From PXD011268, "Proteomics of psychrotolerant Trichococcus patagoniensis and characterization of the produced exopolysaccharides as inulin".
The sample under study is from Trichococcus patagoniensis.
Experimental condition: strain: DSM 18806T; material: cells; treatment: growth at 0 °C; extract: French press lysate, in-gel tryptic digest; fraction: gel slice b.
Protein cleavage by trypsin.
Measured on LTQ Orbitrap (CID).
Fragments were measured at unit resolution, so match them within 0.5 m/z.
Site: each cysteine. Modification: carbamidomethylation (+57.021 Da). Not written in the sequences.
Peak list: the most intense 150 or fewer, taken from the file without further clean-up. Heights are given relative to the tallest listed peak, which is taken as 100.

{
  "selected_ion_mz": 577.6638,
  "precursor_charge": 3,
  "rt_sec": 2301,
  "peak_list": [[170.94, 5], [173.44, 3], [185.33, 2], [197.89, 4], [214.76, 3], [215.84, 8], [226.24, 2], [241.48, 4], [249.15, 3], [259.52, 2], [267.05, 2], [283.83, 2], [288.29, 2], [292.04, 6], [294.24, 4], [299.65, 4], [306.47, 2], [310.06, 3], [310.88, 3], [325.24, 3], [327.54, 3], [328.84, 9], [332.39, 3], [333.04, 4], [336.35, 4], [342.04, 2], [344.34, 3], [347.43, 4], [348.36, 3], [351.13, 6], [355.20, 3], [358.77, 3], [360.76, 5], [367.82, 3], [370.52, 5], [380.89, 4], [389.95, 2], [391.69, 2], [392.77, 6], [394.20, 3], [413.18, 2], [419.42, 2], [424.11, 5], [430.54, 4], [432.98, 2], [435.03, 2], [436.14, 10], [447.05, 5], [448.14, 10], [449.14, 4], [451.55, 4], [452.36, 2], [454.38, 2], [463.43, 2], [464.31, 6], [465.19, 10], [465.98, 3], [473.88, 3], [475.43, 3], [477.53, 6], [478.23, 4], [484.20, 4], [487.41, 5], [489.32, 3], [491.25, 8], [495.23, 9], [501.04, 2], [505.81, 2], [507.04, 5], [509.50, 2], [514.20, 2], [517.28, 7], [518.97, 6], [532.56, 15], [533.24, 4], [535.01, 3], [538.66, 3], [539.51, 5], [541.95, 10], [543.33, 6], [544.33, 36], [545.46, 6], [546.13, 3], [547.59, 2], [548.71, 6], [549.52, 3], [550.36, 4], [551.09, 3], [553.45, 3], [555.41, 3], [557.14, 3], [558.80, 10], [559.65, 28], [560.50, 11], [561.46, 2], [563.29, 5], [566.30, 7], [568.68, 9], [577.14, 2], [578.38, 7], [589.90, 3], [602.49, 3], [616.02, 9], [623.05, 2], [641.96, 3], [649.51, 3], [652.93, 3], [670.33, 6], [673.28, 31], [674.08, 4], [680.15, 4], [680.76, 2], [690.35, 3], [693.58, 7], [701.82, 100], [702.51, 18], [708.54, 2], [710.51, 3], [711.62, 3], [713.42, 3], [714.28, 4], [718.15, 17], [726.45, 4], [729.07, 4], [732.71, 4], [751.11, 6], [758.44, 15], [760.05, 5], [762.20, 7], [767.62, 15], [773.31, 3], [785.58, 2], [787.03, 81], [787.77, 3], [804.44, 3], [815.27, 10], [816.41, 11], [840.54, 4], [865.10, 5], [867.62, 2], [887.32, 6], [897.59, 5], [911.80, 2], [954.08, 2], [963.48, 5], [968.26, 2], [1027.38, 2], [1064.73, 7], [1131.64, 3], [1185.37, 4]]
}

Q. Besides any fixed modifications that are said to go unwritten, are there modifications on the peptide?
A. No modification to report.

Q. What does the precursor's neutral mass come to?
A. By the relation M = (m/z − 1.00728) × 3, M is 1729.970 Da.

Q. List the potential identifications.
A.
1. TGGLGDVAYALPKELVK: 99%

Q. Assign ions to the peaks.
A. 215.84 -> b3; 328.84 -> b4; 544.33 -> y16^3; 616.02 -> y5 or y11^2; 673.28 -> y12^2; 701.82 -> y13^2; 758.44 -> y14^2; 787.03 -> y15^2; 815.27 -> y16^2

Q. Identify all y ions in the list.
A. y12, y13, y14, y15 and y16.

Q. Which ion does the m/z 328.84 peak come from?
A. m/z 328.84 is labelled b4, which refers to the first 4 residues (TGGL), charge 1+.

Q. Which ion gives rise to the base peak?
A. The identity of the m/z 701.82 peak is y13^2: the last 13 residues (GDVAYALPKELVK), charge 2+.